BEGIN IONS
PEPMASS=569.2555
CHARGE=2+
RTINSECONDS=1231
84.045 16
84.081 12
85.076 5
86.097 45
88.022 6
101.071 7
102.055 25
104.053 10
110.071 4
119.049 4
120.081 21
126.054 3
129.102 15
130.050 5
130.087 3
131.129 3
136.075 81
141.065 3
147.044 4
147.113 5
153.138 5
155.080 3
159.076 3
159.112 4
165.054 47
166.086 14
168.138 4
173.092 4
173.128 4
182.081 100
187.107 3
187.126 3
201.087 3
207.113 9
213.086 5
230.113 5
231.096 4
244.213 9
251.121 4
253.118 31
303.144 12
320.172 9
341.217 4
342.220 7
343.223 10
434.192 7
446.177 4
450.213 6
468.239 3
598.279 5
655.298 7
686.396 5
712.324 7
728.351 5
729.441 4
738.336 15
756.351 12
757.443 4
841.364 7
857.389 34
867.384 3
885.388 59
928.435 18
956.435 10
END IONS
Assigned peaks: 84.045 imm(E-H2O); 102.055 imm(E); 104.053 imm(M); 120.081 imm(F); 136.075 imm(Y); 141.065 int GT-H2O; 159.076 int GT; 173.092 int EA-CO; 182.081 y1; 201.087 int EA; 213.086 int TE-H2O; 231.096 int TE; 253.118 y2; 303.144 b2-NH3; 320.172 b2; 434.192 b7-H2O^2+; 450.213 b3-NH3; 598.279 b4; 655.298 b5; 728.351 a6; 738.336 b6-H2O; 756.351 b6; 857.389 a7; 867.384 b7-H2O; 885.388 b7; 928.435 a8; 956.435 b8
Leading candidate: YRFMGTEAY, 99%
Modifications: none | Intensity explained: 64% | Bonds covered: 6 of 8 | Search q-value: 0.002 | From protein: Amino acid transporter heavy chain SLC3A1 (SLC3A1, Q07837) | Species: Homo sapiens | Residues whose order the peaks leave open: Y1-R2, F3-M4

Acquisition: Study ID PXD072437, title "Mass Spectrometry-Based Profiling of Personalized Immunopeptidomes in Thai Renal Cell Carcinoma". The analysed material came from Homo sapiens. Conditions of this sample: material: kidney tumour tissue; clinical group: renal cell carcinoma; extract: HLA class I immunopeptides (W6/32 immunoprecipitation); fraction: 3. Sample preparation did not include digestion with a protease. Source instrument: Q Exactive HF.